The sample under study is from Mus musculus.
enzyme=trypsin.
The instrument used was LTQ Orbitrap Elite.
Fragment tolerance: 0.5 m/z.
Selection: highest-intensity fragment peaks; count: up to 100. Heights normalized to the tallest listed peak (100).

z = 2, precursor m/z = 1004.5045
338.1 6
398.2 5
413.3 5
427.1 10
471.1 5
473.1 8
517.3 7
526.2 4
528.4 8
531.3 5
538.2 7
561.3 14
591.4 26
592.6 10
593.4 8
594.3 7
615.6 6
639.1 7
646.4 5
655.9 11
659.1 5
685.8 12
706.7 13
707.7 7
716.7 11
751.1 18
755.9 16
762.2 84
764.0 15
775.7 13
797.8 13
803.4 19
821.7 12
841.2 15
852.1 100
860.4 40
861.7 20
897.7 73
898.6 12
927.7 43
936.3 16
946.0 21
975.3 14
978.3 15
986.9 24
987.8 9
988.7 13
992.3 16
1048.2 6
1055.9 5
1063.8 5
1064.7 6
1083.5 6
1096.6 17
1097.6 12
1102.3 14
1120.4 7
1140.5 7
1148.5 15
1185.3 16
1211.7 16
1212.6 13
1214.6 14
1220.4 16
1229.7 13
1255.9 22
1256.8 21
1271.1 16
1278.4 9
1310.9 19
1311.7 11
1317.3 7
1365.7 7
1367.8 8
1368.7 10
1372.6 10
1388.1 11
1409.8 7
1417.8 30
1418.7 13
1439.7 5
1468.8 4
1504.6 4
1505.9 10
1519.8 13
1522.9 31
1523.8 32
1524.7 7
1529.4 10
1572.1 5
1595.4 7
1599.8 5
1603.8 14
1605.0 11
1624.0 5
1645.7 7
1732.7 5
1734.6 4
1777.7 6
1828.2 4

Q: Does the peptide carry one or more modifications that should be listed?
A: Yes, it has a heavy SILAC label on K18.

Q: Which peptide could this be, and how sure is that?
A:
  VDISAPDVDVHGPDWHLK(+8.01), 0.99

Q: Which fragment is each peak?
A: 591.4 -> y4, 655.9 -> y11++, 706.7 -> y5, 707.7 -> y5 isotope, 762.2 -> y13++, 797.8 -> y14++ or b8, 803.4 -> y6, 841.2 -> y15++, 860.4 -> y7, 897.7 -> y16++, 927.7 -> b17++, 1096.6 -> y9, 1097.6 -> y9 isotope, 1148.5 -> b11, 1211.7 -> y10, 1212.6 -> y10 isotope, 1310.9 -> y11, 1311.7 -> y11 isotope, 1417.8 -> b14, 1418.7 -> b14 isotope, 1505.9 -> y13-NH3, 1522.9 -> y13, 1523.8 -> y13 isotope, 1603.8 -> b15, 1605.0 -> b15 isotope

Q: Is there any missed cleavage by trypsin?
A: Zero missed sites.

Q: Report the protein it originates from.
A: AHNAK nucleoprotein (Ahnak, E9Q616), residues 4412 to 4429.